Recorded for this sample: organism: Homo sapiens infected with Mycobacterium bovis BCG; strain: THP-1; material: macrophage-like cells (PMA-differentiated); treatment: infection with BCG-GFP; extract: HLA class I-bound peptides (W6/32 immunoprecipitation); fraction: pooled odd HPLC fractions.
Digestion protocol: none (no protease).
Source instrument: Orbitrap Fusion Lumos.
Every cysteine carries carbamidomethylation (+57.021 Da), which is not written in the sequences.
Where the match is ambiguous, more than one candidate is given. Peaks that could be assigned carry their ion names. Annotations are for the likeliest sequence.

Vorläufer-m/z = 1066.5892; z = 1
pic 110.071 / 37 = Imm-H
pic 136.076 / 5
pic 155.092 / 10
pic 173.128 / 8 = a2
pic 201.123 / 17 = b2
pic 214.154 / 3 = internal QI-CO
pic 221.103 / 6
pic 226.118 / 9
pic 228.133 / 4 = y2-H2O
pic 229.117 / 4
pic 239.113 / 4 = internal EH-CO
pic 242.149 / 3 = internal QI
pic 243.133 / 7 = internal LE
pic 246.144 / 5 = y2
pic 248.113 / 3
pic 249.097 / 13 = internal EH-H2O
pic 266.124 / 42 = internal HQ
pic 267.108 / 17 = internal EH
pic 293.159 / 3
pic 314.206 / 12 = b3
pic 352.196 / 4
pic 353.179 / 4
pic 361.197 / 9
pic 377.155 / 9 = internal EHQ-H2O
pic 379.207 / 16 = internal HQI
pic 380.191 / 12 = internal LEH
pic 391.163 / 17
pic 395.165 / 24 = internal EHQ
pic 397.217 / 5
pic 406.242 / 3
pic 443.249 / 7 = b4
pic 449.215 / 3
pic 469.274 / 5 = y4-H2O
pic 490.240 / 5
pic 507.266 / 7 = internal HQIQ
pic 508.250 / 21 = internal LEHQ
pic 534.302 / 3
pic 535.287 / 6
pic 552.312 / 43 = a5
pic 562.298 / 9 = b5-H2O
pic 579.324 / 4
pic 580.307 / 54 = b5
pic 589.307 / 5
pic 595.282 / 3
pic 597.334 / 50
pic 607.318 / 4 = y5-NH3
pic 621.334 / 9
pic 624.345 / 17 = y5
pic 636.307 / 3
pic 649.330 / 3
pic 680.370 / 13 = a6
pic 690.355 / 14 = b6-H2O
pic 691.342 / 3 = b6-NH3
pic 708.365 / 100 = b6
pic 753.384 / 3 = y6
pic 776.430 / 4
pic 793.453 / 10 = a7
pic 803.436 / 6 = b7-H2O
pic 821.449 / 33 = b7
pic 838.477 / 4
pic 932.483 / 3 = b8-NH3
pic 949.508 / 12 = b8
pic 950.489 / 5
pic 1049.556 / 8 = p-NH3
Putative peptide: SILEHQIQV
Assignment confidence: near certain
Not ruled out: none
Theoretical neutral mass: 1065.5819 Da
Share of listed intensity explained: 76%
Backbone bonds with an ion: 7 of 8
Measured neutral mass: 1065.582 Da
Residues the ladder does not order: S1-I2